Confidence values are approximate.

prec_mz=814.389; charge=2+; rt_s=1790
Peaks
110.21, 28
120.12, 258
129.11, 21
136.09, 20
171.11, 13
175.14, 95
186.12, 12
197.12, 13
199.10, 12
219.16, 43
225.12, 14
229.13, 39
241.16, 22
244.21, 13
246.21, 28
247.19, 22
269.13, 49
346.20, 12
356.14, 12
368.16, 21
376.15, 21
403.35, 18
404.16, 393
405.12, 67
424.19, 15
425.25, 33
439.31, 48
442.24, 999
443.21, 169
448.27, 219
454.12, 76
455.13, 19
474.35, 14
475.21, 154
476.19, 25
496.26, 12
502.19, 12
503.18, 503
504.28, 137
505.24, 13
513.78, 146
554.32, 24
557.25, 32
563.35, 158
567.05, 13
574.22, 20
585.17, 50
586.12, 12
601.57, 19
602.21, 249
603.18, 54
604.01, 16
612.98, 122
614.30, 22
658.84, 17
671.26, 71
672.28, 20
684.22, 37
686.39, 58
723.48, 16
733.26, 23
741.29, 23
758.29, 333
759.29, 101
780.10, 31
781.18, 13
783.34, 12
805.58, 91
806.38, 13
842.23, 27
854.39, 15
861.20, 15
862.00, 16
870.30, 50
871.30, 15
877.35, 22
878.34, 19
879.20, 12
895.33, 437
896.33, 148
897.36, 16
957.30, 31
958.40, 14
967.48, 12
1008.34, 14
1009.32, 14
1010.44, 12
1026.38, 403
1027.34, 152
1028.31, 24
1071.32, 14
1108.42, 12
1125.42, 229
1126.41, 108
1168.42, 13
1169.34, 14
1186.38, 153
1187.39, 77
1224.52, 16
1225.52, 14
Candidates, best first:
1. C(pyrocam)IFVVMHSNDPVAR, 75%
Precursor neutral mass: 1626.763 Da
Peak labels: 175.14 (y(1)+), 246.21 (y(2)+), 442.24 (y(4)+), 557.25 (y(5)+), 671.26 (y(6)+), 758.29 (y(7)+), 895.33 (y(8)+), 448.27 (y(8)++), 1026.38 (y(9)+), 513.78 (y(9)++), 1125.42 (y(10)+), 563.35 (y(10)++), 612.98 (y(11)++), 686.39 (y(12)++), 404.16 (b(3)+), 503.18 (b(4)+), 602.21 (b(5)+), 733.26 (b(6)+), 870.30 (b(7)+), 957.30 (b(8)+), 1186.38 (b(10)+), 425.25 (y(4)-NH3+), 741.29 (y(7)-NH3+), 877.35 (y(8)-H2O+), 376.15 (a(3)+), 475.21 (a(4)+), 574.22 (a(5)+), 842.23 (a(7)+), 805.58 (parent-H2O++), 120.12 (Imm-F), 405.12 (b(3)+ iso1), 443.21 (y(4)+ iso1), 504.28 (b(4)+ iso1), 603.18 (b(5)+ iso1), 672.28 (y(6)+ iso1), 759.29 (y(7)+ iso1), 871.30 (b(7)+ iso1), 896.33 (y(8)+ iso1), 958.40 (b(8)+ iso1), 1027.34 (y(9)+ iso1), 1126.41 (y(10)+ iso1), 1187.39 (b(10)+ iso1)

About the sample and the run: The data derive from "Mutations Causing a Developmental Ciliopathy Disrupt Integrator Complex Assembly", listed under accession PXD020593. The study covers Drosophila melanogaster and Homo sapiens. Protease: trypsin. Acquisition was done on Orbitrap Fusion. Expect fragment mass errors of up to 0.5 m/z.